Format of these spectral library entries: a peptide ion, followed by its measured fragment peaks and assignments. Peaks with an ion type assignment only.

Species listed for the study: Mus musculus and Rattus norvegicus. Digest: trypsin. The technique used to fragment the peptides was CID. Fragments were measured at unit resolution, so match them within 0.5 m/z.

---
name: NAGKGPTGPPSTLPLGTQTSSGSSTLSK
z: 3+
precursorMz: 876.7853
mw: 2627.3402
mz_values: [590.1, 612.1, 638.5, 679.4, 683.5, 717.2, 726.1, 766.4, 838.1, 853.5, 923.2, 954.7, 955.5, 973.8, 1038.6, 1161.7, 1178.7, 1183.7, 1184.7, 1198.4, 1222.6, 1240.7, 1433.8, 1450.9]
intensity_values: [12, 8, 10, 20, 11, 43, 100, 19, 14, 16, 10, 32, 18, 9, 10, 9, 31, 11, 9, 18, 14, 17, 11, 31]
annotation: ["b13++", "y13-H2O++", "b14++", "y7", "b8", "y15-H2O++", "y15++", "y8", "b18++", "y9", "b20-H2O++", "y10", "y10 13C", "y20++", "b23-H2O++", "b13-NH3", "b13", "y12", "y12 13C", "b26++", "y13-H2O or y26++", "y13", "y15-NH3", "y15"]
Estimated probability: 0.99

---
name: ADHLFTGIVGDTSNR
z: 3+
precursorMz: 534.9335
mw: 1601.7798
mz_values: [365.7, 374.7, 376.3, 419.2, 428.3, 459.3, 468.8, 477.7, 506.3, 563.8, 574.4, 584.3, 592.3, 614.3, 631.3, 649.3, 658.0, 685.5, 742.5, 748.4, 855.5, 954.7]
intensity_values: [14, 18, 14, 9, 24, 11, 18, 39, 18, 8, 8, 6, 32, 14, 33, 100, 3, 3, 10, 14, 65, 4]
annotation: ["y7-H2O++", "y7++", "y3", "b4-H2O", "b8++", "y4-H2O", "b9-H2O++", "b9++", "b10++", "b11++", "y5-H2O", "b5", "y5", "b12++", "y6-H2O or y12-H2O++", "y6", "b13++", "b6", "b7", "y7", "b8", "b9"]
Estimated probability: 0.99

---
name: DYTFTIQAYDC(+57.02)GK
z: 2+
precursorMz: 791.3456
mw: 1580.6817
mz_values: [251.1, 362.2, 364.2, 380.2, 479.2, 509.2, 601.9, 610.3, 628.3, 642.3, 695.4, 713.4, 723.3, 724.9, 741.4, 823.5, 824.4, 841.5, 851.4, 869.5, 922.5, 954.5, 1055.6, 1085.6, 1103.6, 1184.7, 1202.6, 1218.7, 1303.7]
intensity_values: [8, 13, 10, 10, 29, 12, 8, 20, 15, 54, 6, 72, 45, 8, 24, 13, 42, 100, 15, 6, 20, 64, 67, 9, 13, 6, 28, 7, 7]
annotation: ["a2", "b3-H2O", "y3", "b3", "y4", "b4-H2O", "y10++", "b5-H2O", "b5", "y5", "y6-H2O", "y6", "b6-H2O", "y12-H2O++", "b6", "y7-H2O", "y7-NH3", "y7", "b7-H2O", "b7", "b8-H2O", "y8", "y9", "b9-H2O", "b9", "y10-H2O", "y10", "b10", "y11"]
Estimated probability: 0.99

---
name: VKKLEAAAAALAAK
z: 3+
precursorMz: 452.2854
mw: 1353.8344
mz_values: [289.3, 402.4, 406.4, 473.3, 474.3, 477.6, 544.4, 545.4, 564.5, 598.5, 605.1, 615.4, 616.4, 628.4, 669.6, 740.5, 811.7]
intensity_values: [15, 24, 38, 56, 11, 11, 100, 30, 42, 12, 16, 62, 13, 51, 22, 27, 11]
annotation: ["y3", "y4", "b8++", "y5", "y5 13C", "b10++", "y6", "y6 13C", "y12++", "b5", "b13++", "y7", "y7 13C", "y13++", "b6", "b7", "b8"]
Estimated probability: 0.99